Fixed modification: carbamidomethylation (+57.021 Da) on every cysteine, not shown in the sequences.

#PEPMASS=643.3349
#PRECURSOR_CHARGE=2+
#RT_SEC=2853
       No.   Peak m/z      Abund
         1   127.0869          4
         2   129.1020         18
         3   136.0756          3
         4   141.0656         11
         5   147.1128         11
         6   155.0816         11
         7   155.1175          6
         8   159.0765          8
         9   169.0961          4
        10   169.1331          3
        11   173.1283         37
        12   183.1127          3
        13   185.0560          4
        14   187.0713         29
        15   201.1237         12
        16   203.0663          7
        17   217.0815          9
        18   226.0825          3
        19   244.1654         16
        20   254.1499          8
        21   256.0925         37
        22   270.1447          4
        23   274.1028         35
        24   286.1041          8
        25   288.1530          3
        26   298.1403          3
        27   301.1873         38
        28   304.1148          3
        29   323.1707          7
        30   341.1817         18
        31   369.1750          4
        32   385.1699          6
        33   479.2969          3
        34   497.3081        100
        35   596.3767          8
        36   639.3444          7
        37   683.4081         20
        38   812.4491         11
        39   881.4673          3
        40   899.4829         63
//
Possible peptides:
#1 ADSISESVPVGPK (firm, 99%)
Mods: none
Calculated monoisotopic mass: 1284.6561 Da
Share of listed intensity explained: 88%
Protein: Ubiquitin carboxyl-terminal hydrolase 5 (USP5, P45974)
Residues: 781-793
Protein's organism: Homo sapiens
Annotated peaks: 127.0869 (internal GP-CO), 129.1020 (y1-H2O), 147.1128 (y1), 155.0816 (internal GP), 159.0765 (a2), 173.1283 (internal SI-CO), 183.1127 (internal SI-H2O), 185.0560 (internal DS-H2O), 187.0713 (b2), 201.1237 (internal SI), 203.0663 (internal DS), 217.0815 (internal SE), 244.1654 (y2), 254.1499 (internal PVG), 256.0925 (b3-H2O), 270.1447 (internal SIS-H2O), 274.1028 (b3), 286.1041 (internal SES-H2O), 288.1530 (internal SIS), 301.1873 (y3), 304.1148 (internal SES), 369.1750 (b4-H2O), 497.3081 (y5), 596.3767 (y6), 683.4081 (y7), 812.4491 (y8), 881.4673 (y9-H2O), 899.4829 (y9)

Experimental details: The specimen is from Homo sapiens. HEPES/NP-40 lysis, reduction, alkylation, in-solution trypsin digestion, C18 desalting, SCX fractionation, Fe-IMAC phosphopeptide enrichment; EASY-nLC C18 nano-LC on a Q Exactive, positive-mode DDA top-10 HCD, 110 min gradient. Recorded for this sample: material: primary macrophages; treatment: influenza A virus infection (H3N2 Udorn); time: 6 h; extract: phosphopeptide enrichment (iron affinity); method: Q Exactive positive DDA top10 HCD, 110 min gradient. The fragmentation method was HCD.